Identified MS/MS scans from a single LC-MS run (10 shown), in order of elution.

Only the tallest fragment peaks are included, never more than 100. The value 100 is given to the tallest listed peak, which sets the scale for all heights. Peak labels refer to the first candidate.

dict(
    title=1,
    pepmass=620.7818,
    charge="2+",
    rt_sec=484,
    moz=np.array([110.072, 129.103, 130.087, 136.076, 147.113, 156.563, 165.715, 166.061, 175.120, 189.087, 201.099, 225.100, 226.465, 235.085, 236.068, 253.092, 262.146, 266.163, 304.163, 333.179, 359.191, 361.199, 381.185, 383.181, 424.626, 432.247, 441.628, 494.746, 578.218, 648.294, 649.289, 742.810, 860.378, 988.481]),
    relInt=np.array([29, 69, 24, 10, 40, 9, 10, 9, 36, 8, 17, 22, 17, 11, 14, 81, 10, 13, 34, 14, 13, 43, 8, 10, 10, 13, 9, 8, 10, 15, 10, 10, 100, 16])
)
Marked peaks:
175.120  y1
304.163  y2
648.294  y5
860.378  y7
988.481  y8
494.746  y8 2+
253.092  b2
381.185  b3
235.085  b2-H2O
225.100  a2
266.163  internal-HK
110.072  H immonium
Call: DHKPDQTDER
Probability correct: 99%
Calculated mass: 1239.5480 Da; Mass error: +0.8 ppm; Measured neutral mass: 1239.549 Da

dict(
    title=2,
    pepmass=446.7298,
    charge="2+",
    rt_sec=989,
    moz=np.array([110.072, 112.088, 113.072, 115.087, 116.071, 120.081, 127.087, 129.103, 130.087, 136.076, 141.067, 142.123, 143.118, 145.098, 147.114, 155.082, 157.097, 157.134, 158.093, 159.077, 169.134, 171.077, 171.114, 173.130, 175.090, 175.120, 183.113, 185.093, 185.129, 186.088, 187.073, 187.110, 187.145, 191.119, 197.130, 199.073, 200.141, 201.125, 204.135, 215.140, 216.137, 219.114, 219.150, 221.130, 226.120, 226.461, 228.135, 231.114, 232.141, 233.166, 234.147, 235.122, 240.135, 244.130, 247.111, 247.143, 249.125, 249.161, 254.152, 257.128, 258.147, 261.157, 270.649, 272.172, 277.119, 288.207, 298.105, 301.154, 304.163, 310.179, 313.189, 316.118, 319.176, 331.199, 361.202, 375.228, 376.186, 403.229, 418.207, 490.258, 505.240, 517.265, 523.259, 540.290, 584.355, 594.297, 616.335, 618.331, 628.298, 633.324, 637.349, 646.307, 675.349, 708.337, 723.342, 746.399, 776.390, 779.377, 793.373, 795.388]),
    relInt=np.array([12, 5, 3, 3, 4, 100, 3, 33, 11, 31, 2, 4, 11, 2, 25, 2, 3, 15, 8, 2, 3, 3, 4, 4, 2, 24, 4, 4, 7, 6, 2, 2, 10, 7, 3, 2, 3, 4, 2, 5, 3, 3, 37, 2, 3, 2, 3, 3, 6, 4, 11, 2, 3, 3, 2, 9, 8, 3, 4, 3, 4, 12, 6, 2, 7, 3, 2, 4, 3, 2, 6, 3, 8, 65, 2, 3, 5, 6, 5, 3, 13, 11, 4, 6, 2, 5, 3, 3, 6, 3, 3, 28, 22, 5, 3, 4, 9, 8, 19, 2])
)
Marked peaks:
147.114  y1
261.157  y2
376.186  y3
523.259  y4
594.297  y5
708.337  y6
779.377  y7
185.129  b2
129.103  y1-H2O
130.087  y1-NH3
244.130  y2-NH3
505.240  y4-H2O
157.134  a2
257.128  internal-ANA
120.081  F immonium
Call: IANAFDNK
Probability correct: 99%
Calculated mass: 891.4450 Da; Mass error: +0.0 ppm; Measured neutral mass: 891.445 Da

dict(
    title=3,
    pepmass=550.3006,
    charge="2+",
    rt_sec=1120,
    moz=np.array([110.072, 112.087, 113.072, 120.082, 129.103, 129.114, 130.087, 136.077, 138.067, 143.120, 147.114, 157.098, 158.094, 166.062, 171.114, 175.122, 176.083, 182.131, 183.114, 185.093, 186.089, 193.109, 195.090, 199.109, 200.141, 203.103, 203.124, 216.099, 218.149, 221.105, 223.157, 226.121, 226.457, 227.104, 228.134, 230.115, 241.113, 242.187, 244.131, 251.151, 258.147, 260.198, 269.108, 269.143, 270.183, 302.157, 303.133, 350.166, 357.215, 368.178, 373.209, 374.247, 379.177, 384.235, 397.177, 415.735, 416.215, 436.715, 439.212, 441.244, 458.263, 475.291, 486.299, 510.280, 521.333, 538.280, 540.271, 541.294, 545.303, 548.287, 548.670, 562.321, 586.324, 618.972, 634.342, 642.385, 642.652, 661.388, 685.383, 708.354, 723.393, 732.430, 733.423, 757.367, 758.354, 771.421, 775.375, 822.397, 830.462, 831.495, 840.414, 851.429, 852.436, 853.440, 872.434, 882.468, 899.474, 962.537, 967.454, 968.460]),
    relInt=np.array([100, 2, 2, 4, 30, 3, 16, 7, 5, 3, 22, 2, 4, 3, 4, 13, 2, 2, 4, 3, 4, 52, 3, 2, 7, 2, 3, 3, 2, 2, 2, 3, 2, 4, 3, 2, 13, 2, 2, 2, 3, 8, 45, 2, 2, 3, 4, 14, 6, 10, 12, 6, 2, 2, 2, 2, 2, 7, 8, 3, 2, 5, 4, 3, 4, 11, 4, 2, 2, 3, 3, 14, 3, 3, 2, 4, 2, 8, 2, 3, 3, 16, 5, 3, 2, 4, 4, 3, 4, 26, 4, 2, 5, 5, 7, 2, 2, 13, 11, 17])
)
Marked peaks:
147.114  y1
260.198  y2
374.247  y3
475.291  y4
562.321  y5
661.388  y6
732.430  y7
831.495  y8
962.537  y9
269.108  b2
368.178  b3
439.212  b4
538.280  b5
840.414  b8
129.103  y1-H2O
130.087  y1-NH3
242.187  y2-H2O
357.215  y3-NH3
458.263  y4-NH3
545.303  y5-NH3
350.166  b3-H2O
708.354  b7-H2O
822.397  b8-H2O
241.113  a2
541.294  parent-H2O 2+
143.120  internal-VA-CO
171.114  internal-VA
200.141  internal-NL-CO
216.099  internal-TN
228.134  internal-NL
258.147  internal-AVS
270.183  internal-VAV
302.157  internal-MVA
303.133  internal-STN
416.215  internal-STNL
110.072  H immonium
Call: HMVAVSTNLK
Probability correct: 99%
Calculated mass: 1098.5856 Da; Mass error: +1.0 ppm; Measured neutral mass: 1098.587 Da

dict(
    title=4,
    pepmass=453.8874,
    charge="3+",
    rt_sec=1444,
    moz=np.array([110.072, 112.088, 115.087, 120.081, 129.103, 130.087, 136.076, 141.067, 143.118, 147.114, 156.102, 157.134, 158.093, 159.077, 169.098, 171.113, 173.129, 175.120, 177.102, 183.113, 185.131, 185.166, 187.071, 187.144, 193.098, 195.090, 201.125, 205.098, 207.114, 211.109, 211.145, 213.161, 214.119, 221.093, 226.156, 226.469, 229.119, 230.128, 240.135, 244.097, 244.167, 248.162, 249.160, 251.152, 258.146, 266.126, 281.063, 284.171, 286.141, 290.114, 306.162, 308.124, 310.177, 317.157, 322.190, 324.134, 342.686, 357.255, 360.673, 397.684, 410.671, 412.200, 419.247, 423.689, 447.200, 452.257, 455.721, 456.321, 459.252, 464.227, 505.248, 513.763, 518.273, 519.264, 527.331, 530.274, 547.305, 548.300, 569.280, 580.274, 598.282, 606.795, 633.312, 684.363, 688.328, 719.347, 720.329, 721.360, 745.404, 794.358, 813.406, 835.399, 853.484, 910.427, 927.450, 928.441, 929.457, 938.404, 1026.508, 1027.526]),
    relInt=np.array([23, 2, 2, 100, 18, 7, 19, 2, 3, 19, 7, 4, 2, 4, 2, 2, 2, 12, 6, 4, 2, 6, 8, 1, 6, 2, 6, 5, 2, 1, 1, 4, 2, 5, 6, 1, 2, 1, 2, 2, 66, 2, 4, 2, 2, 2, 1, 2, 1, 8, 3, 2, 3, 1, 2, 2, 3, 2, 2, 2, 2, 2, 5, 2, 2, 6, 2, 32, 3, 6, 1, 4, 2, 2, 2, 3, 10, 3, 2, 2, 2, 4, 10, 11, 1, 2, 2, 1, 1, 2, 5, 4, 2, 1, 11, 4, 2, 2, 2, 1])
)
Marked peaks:
175.120  y1
306.162  y2
419.247  y3
547.305  y4
684.363  y5
342.686  y5 2+
813.406  y6
927.450  y7
464.227  y7 2+
513.763  y8 2+
606.795  y10 2+
205.098  b2
158.093  y1-NH3
530.274  y4-NH3
910.427  y7-NH3
505.248  y8-NH3 2+
569.280  y9-H2O 2+
598.282  y10-NH3 2+
177.102  a2
286.141  internal-GEV
110.072  H immonium
112.088  R-NH3 immonium
120.081  F immonium
Call: FGEVNEHQIMR
Probability correct: 99%
Calculated mass: 1358.6401 Da; Mass error: +0.2 ppm; Measured neutral mass: 1358.640 Da

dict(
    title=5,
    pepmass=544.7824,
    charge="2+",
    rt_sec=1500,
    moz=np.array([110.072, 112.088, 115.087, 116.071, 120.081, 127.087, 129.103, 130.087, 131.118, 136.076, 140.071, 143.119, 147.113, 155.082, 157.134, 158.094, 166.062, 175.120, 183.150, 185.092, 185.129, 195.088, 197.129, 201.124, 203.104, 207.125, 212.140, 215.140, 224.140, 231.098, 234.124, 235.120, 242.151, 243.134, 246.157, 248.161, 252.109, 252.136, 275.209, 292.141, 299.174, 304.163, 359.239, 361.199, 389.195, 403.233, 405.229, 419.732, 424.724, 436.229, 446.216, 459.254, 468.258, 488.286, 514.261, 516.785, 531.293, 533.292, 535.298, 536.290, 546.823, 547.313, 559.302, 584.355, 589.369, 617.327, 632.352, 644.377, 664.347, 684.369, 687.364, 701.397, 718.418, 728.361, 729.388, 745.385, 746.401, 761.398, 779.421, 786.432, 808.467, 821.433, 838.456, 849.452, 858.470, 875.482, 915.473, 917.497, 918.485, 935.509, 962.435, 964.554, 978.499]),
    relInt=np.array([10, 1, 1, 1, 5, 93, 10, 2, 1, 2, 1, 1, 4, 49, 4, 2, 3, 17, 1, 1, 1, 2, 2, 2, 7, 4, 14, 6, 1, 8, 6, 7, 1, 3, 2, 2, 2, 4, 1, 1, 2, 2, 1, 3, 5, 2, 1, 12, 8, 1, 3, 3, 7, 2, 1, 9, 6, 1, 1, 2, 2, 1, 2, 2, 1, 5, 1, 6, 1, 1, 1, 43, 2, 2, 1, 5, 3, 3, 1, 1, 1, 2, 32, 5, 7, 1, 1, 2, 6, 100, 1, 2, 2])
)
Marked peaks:
175.120  y1
246.157  y2
359.239  y3
488.286  y4
617.327  y5
745.385  y6
858.470  y7
231.098  b2
158.094  y1-NH3
728.361  y6-NH3
203.104  a2
112.088  R-NH3 immonium
Call: TELQEEIAR
Probability correct: 90%
Calculated mass: 1087.5510 Da; Mass error: -0.6 ppm; Measured neutral mass: 1087.550 Da

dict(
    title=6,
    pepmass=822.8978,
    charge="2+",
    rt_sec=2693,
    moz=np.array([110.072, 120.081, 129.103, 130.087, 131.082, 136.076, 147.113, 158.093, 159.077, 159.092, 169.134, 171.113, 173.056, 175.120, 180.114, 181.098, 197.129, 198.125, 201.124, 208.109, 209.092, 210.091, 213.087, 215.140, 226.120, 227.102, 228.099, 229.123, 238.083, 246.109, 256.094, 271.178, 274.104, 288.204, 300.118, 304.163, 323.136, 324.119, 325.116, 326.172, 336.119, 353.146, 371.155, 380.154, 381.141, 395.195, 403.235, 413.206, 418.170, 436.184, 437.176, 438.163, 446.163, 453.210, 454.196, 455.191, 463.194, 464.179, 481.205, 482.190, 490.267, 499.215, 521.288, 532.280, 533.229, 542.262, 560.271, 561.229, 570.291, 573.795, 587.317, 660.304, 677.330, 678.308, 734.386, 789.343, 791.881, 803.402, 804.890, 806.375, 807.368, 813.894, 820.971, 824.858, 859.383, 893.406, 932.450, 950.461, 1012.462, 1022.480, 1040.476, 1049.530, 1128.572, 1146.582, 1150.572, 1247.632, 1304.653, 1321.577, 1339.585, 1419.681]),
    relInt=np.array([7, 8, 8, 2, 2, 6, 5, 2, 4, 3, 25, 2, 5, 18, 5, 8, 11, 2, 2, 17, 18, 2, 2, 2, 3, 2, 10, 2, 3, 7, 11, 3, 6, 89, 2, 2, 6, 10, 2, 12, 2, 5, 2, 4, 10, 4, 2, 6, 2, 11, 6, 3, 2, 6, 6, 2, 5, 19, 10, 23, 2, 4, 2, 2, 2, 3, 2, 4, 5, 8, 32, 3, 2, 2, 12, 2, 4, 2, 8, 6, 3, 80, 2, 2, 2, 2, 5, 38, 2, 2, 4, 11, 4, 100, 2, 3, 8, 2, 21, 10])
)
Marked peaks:
175.120  y1
288.204  y2
403.235  y3
490.267  y4
587.317  y5
734.386  y6
950.461  y8
1049.530  y9
1146.582  y10
573.795  y10 2+
1247.632  y11
1304.653  y12
1419.681  y13
226.120  b2
499.215  b5
158.093  y1-NH3
271.178  y2-NH3
570.291  y5-NH3
803.402  y7-H2O
932.450  y8-H2O
1128.572  y10-H2O
208.109  b2-H2O
209.092  b2-NH3
323.136  b3-H2O
324.119  b3-NH3
380.154  b4-H2O
381.141  b4-NH3
481.205  b5-H2O
482.190  b5-NH3
677.330  b7-H2O
678.308  b7-NH3
806.375  b8-H2O
893.406  b9-H2O
1040.476  b10-H2O
1339.585  b13-H2O
198.125  a2
813.894  parent-H2O 2+
131.082  internal-GT-CO
159.077  internal-GT
169.134  internal-PV-CO
173.056  internal-DG
197.129  internal-PV
213.087  internal-PD
256.094  internal-DGT-H2O
274.104  internal-DGT
300.118  internal-PSD
326.172  internal-PVE
371.155  internal-PDGT
413.206  internal-PVES
560.271  internal-PVESF
120.081  F immonium
Call: QPDGTPVESFPSDLR
Probability correct: 99%
Calculated mass: 1643.7791 Da; Mass error: +1.2 ppm; Measured neutral mass: 1643.781 Da

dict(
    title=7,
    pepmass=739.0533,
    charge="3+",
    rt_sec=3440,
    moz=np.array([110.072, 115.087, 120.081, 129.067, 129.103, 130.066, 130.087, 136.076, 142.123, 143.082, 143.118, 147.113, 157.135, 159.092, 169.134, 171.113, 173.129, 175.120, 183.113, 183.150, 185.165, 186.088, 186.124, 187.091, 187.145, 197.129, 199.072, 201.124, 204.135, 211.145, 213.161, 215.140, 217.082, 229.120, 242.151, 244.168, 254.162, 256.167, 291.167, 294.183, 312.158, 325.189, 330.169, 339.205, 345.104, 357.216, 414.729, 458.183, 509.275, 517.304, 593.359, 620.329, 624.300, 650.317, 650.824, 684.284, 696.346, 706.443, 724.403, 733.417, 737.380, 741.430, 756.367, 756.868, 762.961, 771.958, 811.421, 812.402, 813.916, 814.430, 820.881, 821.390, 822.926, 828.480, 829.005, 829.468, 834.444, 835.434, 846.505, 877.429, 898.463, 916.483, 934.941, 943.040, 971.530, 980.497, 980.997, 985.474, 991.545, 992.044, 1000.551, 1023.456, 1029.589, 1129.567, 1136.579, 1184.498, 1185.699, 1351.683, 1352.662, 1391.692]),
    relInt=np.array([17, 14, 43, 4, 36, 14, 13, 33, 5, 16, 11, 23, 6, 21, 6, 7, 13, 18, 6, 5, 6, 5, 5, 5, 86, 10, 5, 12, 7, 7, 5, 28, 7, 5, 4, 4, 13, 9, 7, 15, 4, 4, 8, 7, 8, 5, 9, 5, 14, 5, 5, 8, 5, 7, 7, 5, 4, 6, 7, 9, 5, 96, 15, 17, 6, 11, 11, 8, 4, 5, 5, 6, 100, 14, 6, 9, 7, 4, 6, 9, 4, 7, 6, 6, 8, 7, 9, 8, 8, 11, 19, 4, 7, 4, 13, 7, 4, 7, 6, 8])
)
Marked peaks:
147.113  y1
294.183  y2
183.113  y3 2+
509.275  y5
624.300  y6
737.380  y7
834.444  y8
1391.692  y13
696.346  y13 2+
822.926  y15 2+
980.497  y18 2+
143.082  b2
256.167  b3
357.216  b4
129.103  y1-H2O
130.087  y1-NH3
813.916  y15-H2O 2+
339.205  b4-H2O
115.087  a2
312.158  internal-VDP
120.081  F immonium
980.997  y18 2+ 13C
Call: AALTVDPRPPEFSPLDSGAFK
Probability correct: 99%
Calculated mass: 2214.1321 Da; Mass error: +2.7 ppm; Measured neutral mass: 2214.138 Da

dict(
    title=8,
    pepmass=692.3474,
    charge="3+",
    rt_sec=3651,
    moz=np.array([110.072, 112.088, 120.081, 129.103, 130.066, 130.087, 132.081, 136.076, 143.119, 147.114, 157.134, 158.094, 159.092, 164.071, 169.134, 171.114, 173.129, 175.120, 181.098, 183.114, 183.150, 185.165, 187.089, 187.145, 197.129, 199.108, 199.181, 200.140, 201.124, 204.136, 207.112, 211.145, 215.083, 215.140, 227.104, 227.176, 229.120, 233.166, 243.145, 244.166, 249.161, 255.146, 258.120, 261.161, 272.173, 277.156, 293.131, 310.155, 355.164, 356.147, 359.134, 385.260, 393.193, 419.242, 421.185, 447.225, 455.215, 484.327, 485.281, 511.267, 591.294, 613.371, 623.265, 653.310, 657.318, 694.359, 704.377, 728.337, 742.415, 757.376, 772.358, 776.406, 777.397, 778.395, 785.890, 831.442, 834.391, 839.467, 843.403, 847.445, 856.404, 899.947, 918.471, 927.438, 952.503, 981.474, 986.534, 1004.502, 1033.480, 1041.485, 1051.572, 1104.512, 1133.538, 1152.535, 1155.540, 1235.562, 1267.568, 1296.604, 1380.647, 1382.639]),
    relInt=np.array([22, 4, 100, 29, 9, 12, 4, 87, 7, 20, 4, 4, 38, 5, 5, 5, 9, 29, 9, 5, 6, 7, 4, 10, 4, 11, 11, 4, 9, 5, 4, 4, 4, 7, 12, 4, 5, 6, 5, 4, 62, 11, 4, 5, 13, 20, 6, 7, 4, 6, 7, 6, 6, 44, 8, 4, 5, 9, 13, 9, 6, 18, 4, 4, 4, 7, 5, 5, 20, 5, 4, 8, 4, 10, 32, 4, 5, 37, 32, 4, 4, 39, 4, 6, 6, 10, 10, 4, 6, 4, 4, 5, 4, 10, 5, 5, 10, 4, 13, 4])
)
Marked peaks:
175.120  y1
272.173  y2
419.242  y3
778.395  y6
511.267  y8 2+
657.318  y10 2+
757.376  y12 2+
785.890  y13 2+
843.403  y14 2+
899.947  y15 2+
981.474  y16 2+
277.156  b2
158.094  y1-NH3
255.146  y2-NH3
1004.502  y8-NH3
1133.538  y9-NH3
1296.604  y10-NH3
834.391  y14-H2O 2+
249.161  a2
173.129  internal-SL-CO
183.114  internal-SL-H2O
201.124  internal-SL
229.120  internal-ID
112.088  R-NH3 immonium
120.081  F immonium
136.076  Y immonium
Call: LYIDGSLYESRPFDFPR
Probability correct: 99%
Calculated mass: 2074.0160 Da; Mass error: +2.1 ppm; Measured neutral mass: 2074.020 Da

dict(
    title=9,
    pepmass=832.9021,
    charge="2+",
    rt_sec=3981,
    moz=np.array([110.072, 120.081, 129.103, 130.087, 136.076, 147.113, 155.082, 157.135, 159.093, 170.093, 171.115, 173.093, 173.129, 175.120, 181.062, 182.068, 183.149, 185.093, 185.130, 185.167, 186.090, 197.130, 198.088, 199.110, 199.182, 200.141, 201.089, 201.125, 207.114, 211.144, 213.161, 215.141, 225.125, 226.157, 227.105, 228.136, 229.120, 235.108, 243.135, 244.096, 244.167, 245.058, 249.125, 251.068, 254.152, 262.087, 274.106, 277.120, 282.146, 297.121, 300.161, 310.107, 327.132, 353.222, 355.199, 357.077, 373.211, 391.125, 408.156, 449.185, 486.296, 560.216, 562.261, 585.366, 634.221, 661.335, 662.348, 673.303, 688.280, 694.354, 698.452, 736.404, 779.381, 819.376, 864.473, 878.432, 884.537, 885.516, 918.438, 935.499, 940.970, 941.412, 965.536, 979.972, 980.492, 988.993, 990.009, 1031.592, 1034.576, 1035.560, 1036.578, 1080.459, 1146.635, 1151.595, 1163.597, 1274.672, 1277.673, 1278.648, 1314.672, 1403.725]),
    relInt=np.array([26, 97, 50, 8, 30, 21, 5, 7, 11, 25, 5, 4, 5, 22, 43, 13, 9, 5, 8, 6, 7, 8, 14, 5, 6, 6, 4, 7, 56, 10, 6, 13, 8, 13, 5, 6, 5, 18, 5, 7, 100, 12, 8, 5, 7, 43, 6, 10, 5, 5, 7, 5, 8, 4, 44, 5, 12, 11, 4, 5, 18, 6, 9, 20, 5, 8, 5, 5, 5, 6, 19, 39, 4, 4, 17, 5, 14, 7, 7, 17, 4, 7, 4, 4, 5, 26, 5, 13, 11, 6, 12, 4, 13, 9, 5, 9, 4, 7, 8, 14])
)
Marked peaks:
147.113  y1
244.167  y2
373.211  y3
486.296  y4
585.366  y5
698.452  y6
884.537  y7
1031.592  y8
1146.635  y9
1274.672  y10
1403.725  y11
262.087  b2
391.125  b3
634.221  b5
1080.459  b8
129.103  y1-H2O
130.087  y1-NH3
226.157  y2-H2O
355.199  y3-H2O
198.088  b2-CH4SO
245.058  b2-NH3
327.132  b3-CH4SO
449.185  internal-DFW
120.081  F immonium
159.093  W immonium
Call: NM(ox)EQDFWLVIEPK
Probability correct: 99%
Calculated mass: 1663.7916 Da; Mass error: -1.2 ppm; Measured neutral mass: 1663.790 Da

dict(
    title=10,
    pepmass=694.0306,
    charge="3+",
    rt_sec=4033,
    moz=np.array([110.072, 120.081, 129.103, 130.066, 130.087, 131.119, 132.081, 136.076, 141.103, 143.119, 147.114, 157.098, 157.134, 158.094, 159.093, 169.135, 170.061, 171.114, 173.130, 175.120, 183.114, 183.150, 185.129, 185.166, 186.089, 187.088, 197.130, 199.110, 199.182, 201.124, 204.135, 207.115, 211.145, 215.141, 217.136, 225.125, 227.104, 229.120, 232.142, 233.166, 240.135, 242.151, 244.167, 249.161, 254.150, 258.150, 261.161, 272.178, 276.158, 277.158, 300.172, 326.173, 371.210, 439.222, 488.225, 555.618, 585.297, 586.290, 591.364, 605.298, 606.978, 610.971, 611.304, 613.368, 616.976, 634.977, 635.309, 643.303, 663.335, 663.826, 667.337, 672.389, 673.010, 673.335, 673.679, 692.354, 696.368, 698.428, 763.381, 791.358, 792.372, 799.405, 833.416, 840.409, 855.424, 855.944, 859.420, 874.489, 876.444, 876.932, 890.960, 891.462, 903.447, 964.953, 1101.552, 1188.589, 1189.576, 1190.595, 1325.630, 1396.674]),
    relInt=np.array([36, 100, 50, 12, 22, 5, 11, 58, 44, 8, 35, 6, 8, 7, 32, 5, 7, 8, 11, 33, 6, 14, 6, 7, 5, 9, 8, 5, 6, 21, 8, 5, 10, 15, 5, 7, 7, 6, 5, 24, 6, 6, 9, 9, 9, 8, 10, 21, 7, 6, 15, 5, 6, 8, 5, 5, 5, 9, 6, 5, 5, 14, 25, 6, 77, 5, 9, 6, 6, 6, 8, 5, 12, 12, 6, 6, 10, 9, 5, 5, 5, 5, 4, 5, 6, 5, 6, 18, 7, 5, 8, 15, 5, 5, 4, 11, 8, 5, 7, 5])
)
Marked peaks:
147.114  y1
276.158  y2
439.222  y3
586.290  y4
859.420  y7
1101.552  y9
1188.589  y10
1325.630  y11
663.335  y11 2+
1396.674  y12
855.424  y15 2+
890.960  y16 2+
300.172  b2
371.210  b3
129.103  y1-H2O
130.087  y1-NH3
258.150  y2-H2O
130.066  y2-NH3 2+
667.337  y5-H2O
874.489  b8-H2O
272.178  a2
110.072  H immonium
120.081  F immonium
136.076  Y immonium
159.093  W immonium
891.462  y16 2+ 13C
Call: LWALSLAHSELSSVFYEK
Probability correct: 99%
Calculated mass: 2079.0677 Da; Mass error: +1.1 ppm; Measured neutral mass: 2079.070 Da

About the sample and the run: Digestion enzyme: trypsin. MS/MS fragmentation: HCD.